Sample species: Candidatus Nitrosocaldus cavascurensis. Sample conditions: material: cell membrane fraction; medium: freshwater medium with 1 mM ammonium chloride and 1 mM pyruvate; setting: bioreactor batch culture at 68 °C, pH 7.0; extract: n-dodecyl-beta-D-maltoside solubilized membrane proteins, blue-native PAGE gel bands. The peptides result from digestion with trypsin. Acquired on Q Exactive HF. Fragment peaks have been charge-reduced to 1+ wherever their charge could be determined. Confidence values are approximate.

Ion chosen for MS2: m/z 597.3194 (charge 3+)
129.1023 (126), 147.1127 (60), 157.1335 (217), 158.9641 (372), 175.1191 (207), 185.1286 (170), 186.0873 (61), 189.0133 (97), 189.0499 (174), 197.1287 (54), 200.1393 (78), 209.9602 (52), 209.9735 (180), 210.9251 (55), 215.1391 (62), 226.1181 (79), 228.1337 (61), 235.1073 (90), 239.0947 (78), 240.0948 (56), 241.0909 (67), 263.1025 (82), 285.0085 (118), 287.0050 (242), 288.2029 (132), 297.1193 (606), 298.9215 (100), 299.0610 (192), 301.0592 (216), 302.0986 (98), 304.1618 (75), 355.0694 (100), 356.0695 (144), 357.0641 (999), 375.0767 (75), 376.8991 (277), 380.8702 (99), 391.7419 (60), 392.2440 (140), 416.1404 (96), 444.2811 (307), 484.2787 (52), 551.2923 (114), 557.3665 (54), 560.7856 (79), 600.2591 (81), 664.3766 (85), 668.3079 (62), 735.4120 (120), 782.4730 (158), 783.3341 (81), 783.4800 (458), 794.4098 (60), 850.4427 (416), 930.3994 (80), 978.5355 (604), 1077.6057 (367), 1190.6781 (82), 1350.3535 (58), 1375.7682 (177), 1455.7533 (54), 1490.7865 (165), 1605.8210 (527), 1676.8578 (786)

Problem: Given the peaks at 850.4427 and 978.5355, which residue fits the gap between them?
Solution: Measured gap 128.0928 versus residue mass 128.0950: a match to lysine (K).

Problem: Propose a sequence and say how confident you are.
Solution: IADDANLVKDALTQFR
Chance of being right: 99%

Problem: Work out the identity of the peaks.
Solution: a2 157.1335 | y1 175.1191 | b2 185.1286 | ADD internal 302.0986 | DDAN internal 416.1404 | y4 551.2923 | b6 600.2591 | y5 664.3766 | y6 735.4120 | b8-H2O 794.4098 | y7 850.4427 | y8 978.5355 | y9 1077.6057 | y10 1190.6781 | y12 1375.7682 | y13 1490.7865 | y14 1605.8210 | y15 1676.8578

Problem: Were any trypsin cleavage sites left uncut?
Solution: 1 altogether: after K9.